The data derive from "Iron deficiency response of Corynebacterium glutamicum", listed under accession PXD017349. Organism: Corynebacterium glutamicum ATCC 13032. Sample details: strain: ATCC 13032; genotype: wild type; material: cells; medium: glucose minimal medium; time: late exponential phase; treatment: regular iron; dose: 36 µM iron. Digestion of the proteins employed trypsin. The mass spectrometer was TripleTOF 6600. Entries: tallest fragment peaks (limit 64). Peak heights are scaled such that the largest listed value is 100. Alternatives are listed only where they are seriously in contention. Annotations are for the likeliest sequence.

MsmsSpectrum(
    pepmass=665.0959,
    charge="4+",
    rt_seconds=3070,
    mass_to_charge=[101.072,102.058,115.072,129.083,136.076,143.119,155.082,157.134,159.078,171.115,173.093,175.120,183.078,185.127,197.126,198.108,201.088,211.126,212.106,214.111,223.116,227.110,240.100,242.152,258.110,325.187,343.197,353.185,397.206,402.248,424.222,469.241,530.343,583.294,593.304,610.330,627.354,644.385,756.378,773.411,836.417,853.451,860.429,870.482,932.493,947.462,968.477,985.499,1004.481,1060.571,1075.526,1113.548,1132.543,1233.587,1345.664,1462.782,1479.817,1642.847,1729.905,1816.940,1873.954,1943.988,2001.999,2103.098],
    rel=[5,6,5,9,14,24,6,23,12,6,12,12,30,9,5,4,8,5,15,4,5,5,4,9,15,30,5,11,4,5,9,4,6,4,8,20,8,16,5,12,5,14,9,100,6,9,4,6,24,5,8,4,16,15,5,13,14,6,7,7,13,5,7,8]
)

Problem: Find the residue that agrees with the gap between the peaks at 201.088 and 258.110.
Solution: The step is 57.022; glycine (G) has residue mass 57.021 and matches it.

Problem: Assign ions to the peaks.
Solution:
101.072,imm(Q)
136.076,imm(Y)
143.119,int(GI-CO)
157.134,int(IA-CO)
159.078,int(TG)
171.115,int(GI)
173.093,a2
175.120,y1
183.078,b2-H2O
185.127,int(IA)
201.088,b2
240.100,b3-H2O
242.152,int(AGI)
258.110,b3
343.197,int(ALTG)
353.185,b4-H2O
402.248,y3
424.222,b5-H2O
469.241,int(PENK)
530.343,y4
610.330,int(PLRQD)
627.354,y5-NH3
644.385,y5
853.451,y7-NH3
870.482,y7
968.477,y8-NH3
985.499,y8
1462.782,y12-NH3
1479.817,y12
1729.905,y14
1816.940,y15
1873.954,y16
2001.999,y18

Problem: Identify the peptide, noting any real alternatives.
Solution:
  EAGIALTGAGSSYPLRQDPENKNLR: confident

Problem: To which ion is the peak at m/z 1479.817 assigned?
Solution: Ion: y12. m/z: 1479.817. Corresponds to the last 12 residues (PLRQDPENKNLR), charge 1+.

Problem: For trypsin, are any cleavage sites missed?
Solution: Count: 2. Location: after R16 and K22.